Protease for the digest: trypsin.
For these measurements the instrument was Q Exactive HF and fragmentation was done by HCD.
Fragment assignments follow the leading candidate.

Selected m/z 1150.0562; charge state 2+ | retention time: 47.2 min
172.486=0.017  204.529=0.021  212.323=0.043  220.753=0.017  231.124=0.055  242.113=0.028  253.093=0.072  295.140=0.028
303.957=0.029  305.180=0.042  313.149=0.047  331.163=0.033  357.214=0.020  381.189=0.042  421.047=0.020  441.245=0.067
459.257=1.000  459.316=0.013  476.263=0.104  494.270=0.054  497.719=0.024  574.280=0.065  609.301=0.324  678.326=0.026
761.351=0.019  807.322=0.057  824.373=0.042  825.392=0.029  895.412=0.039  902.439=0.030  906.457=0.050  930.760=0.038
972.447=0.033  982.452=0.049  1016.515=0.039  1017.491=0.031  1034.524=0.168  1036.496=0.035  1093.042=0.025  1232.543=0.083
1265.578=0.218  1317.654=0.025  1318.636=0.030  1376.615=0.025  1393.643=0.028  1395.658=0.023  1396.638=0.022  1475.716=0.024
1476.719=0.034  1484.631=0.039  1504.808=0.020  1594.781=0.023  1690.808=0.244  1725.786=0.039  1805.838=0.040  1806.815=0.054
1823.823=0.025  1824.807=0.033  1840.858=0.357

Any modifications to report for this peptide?
The answer is no.

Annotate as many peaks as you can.
| m/z | ion |
|---|---|
| 305.180 | y_3 |
| 459.257 | y_5 |
| 574.280 | y_6 |
| 824.373 | y_8 |
| 895.412 | y_9 |
| 982.452 | y_10 |
| 1265.578 | y_12 |
| 1393.643 | y_13 |
| 1690.808 | y_16 |
| 1805.838 | y_17 |
| 357.214 | b_3 |
| 494.270 | b_4 |
| 609.301 | b_5 |
| 906.457 | b_8 |
| 1034.524 | b_9 |
| 1317.654 | b_11 |
| 1475.716 | b_13 |
| 1840.858 | b_16 |
| 441.245 | y_5-18 |
| 1376.615 | y_13-17 |
| 476.263 | b_4-18 |
| 1016.515 | b_9-18 |
| 1017.491 | b_9-17 |
| 1823.823 | b_16-17 |
| 242.113 | int PGS |
| 253.093 | int HD |
| 313.149 | int PGSA |
| 381.189 | int KHD |
| 1476.719 | b_13 M+1 |

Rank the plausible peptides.
DIKHDPSLQPWSASYDPGSAK, probability 99%